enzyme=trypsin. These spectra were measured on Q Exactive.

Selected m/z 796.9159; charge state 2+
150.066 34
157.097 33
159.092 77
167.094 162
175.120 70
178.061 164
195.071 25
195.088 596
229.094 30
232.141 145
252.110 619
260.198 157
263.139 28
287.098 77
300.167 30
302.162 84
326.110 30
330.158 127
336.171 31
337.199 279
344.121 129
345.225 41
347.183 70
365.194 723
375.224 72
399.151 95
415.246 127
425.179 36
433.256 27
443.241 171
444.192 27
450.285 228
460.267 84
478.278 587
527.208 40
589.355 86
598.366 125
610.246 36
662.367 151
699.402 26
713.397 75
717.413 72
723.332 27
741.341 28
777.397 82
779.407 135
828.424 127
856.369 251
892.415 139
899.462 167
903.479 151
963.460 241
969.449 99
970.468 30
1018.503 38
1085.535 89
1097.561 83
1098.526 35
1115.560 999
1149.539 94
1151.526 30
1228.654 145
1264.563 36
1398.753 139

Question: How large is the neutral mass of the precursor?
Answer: 1591.817 Da, found by subtracting 1.00728 from the m/z and multiplying the difference by 2.

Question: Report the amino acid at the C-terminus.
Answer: It is lysine (K).

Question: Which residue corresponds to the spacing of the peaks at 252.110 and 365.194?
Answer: For a gap of 113.084, the match is leucine or isoleucine (L/I), with residue mass 113.084.

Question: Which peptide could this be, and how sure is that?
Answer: GHGLIPDADQTLDLK
Conf.: confident, 99%

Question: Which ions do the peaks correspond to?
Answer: 260.20 = y_2; 375.22 = y_3; 589.36 = y_5; 717.41 = y_6; 903.48 = y_8; 1018.50 = y_9; 1115.56 = y_10; 1228.65 = y_11; 1398.75 = y_13; 195.09 = b_2; 252.11 = b_3; 365.19 = b_4; 478.28 = b_5; 699.40 = y_6-18; 443.24 = y_8-18(2+); 1098.53 = y_10-17; 662.37 = y_12-18(2+); 347.18 = b_4-18; 460.27 = b_5-18; 167.09 = a_2; 337.20 = a_4; 450.29 = a_5; 399.15 = internal-PDAD; 527.21 = internal-PDADQ

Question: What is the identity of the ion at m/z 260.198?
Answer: Peak m/z 260.198 -> y_2: the last 2 residues (LK), charge 1+.

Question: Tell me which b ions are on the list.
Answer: b2, b3, b4 and b5.